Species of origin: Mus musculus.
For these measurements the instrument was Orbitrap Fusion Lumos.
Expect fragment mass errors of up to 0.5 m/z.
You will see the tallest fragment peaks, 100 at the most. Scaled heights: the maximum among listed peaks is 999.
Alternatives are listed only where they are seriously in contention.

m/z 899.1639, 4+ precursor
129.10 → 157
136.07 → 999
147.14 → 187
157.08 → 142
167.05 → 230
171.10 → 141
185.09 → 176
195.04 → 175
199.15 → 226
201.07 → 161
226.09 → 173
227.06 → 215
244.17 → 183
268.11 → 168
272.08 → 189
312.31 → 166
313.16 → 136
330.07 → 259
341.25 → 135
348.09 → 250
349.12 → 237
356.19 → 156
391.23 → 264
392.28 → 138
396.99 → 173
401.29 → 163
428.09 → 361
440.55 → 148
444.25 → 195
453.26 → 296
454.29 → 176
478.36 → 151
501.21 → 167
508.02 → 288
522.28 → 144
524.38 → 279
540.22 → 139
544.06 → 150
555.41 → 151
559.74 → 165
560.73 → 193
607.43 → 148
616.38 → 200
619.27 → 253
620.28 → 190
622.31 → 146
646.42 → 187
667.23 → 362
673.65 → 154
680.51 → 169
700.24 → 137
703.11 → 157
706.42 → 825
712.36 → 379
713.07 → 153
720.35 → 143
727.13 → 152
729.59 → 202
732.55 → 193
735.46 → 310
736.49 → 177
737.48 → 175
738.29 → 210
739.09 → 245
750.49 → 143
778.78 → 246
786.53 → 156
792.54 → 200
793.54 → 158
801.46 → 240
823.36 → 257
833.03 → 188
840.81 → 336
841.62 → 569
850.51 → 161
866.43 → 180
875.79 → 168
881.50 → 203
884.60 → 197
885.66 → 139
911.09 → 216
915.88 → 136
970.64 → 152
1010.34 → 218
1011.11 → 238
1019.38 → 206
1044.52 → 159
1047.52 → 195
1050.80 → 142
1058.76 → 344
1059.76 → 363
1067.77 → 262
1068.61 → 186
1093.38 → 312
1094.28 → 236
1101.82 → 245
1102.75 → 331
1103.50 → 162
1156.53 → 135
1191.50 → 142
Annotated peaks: none
Ranking: unidentified